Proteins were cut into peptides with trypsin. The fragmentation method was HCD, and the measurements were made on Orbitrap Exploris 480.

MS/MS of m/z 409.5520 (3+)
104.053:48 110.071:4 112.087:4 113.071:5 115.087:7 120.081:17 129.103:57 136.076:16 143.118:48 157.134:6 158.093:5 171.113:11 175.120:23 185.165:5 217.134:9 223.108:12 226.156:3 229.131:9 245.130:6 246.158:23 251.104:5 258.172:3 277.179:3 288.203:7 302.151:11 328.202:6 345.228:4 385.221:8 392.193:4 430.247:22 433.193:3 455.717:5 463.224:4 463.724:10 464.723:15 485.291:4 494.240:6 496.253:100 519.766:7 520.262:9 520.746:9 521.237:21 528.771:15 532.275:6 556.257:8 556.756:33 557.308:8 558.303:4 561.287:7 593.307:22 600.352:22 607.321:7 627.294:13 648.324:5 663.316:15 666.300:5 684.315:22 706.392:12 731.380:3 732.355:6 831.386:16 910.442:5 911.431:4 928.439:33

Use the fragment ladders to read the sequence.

The precursor m/z of 409.5520 at charge 3+ translates to a neutral mass of 1225.634 Da.

y ladder as read from the C-terminus, with water plus a proton (19.018) as the base:
y1 175.120: +156.102 = R
y2 246.158: +71.038 = A
y4 496.253: +250.095 = maybe C + F, or S + Y; order not shown
y5 627.294: +131.041 = M
y6 684.315: +57.021 = G
y7 831.386: +147.071 = F
y8 928.439: +97.053 = P
From the final y ion to the full peptide (MH+): 298.20 = unidentified residues

Take a proton (1.007) as the start and read the b series from the N-terminus:
b2 171.113: +170.106 = maybe A + V, or G + L/I; order not shown
b ion 600.352: +429.239 = unidentified residues

Given the precursor mass, the b ion at 171.113 and the y ion at 928.439 break bonds that are 128.10 apart: K

Putting the steps together: {170.106}KPFGM{250.095}AR. This is not a full sequence.

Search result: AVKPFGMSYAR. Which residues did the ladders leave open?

170.106 = AV (calculated 170.106)
250.095 = SY (calculated 250.095)
Peptide mass: 1225.628 Da (calculated).

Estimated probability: 0.99
Assignments:
| m/z | ion |
|---|---|
| 175.120 | y1 |
| 246.158 | y2 |
| 496.253 | y4 |
| 627.294 | y5 |
| 684.315 | y6 |
| 831.386 | y7 |
| 928.439 | y8 |
| 464.723 | y8 2+ |
| 528.771 | y9 2+ |
| 171.113 | b2 |
| 600.352 | b6 |
| 158.093 | y1-NH3 |
| 229.131 | y2-NH3 |
| 392.193 | y3-NH3 |
| 666.300 | y6-H2O |
| 455.717 | y8-H2O 2+ |
| 519.766 | y9-H2O 2+ |
| 520.262 | y9-NH3 2+ |
| 143.118 | a2 |
| 217.134 | PF-CO internal |
| 223.108 | SY-CO internal |
| 226.156 | KP internal |
| 245.130 | PF internal |
| 251.104 | SY internal |
| 302.151 | PFG internal |
| 430.247 | KPFG internal |
| 433.193 | PFGM internal |
| 104.053 | Imm-M |
| 112.087 | Imm-R-NH3 |
| 120.081 | Imm-F |
| 136.076 | Imm-Y |